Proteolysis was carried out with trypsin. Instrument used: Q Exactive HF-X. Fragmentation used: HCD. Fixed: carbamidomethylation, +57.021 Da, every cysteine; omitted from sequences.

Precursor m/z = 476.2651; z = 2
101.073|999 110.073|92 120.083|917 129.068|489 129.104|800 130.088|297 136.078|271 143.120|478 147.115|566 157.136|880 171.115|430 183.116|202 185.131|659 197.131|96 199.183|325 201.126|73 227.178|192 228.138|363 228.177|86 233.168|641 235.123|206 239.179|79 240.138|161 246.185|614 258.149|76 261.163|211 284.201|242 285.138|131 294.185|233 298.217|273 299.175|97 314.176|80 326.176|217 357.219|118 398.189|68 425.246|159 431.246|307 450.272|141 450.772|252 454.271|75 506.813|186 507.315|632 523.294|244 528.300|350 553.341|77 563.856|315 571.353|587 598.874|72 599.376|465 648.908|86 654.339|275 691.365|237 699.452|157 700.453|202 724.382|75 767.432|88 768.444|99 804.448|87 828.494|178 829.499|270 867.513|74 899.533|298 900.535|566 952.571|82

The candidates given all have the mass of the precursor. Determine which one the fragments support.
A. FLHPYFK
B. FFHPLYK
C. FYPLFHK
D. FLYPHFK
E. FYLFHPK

Option D.

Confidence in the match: almost certain, 99%
Peak labels:
- imm H, 110.073
- imm F, 120.083
- y(1)-H2O, 129.104
- y(1)-NH3, 130.088
- imm Y, 136.078
- y(1), 147.115
- a(2), 233.168
- b(2), 261.163
- y(2), 294.185
- internal YPH, 398.189
- y(3), 431.246
- y(4), 528.300
- y(5), 691.365
- y(6), 804.448
Likely co-fragmented peptide: GAVAILAEKPVEVK (3+, m/z 475.30): b(2) 129.068, b(3) 228.138, y(2) 246.185, b(4) 299.175, y(5) 571.353, y(6) 699.452, y(7) 828.494, y(8) 899.533